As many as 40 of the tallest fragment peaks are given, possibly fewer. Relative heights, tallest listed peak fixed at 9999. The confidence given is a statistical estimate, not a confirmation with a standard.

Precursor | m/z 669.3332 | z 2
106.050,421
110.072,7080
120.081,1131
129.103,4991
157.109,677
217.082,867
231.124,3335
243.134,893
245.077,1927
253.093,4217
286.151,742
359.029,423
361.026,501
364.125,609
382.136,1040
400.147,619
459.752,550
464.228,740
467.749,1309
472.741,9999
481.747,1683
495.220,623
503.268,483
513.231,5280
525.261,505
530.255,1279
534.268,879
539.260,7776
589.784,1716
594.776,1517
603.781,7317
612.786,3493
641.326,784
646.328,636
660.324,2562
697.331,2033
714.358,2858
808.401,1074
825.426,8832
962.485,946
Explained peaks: 513.231 y4, 641.326 y5, 286.151 b2, 534.268 b4, 697.331 b5, 825.426 b6, 962.485 b7, 481.747 b7^2+, 539.260 b8^2+, 603.781 b9^2+, 243.134 y2-H2O, 495.220 y4-H2O, 808.401 b6-NH3, 472.741 b7-H2O^2+, 530.255 b8-H2O^2+, 594.776 b9-H2O^2+, 660.324 p-H2O^2+, 217.082 int(DE-CO), 245.077 int(DE), 253.093 int(HD), 364.125 int(HDE-H2O), 382.136 int(HDE), 110.072 imm. H, 120.081 imm. F
Candidate sequences:
- REFTYKHDEL (confidence 99%)
Modifications: none
Elemental formula: C60H88N16O19
Monoisotopic mass: 1336.6412 Da
Precursor mass error: +8.0 ppm
Matched intensity: 75%
Backbone bonds with an ion: 7 of 9
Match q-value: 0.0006
Species: Homo sapiens
Stretches of unproven order: R1-E2, F3-T4

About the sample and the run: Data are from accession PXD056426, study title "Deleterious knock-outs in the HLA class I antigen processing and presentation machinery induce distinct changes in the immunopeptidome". Biological source: Homo sapiens. Sample details: strain: HAP1; material: cultured cells; extract: HLA class I immunopeptides (W6/32 immunoprecipitation). Keep in mind that nobody digested this sample with a protease before measuring it. Peptides were fragmented with HCD and the spectra were recorded on Q Exactive HF.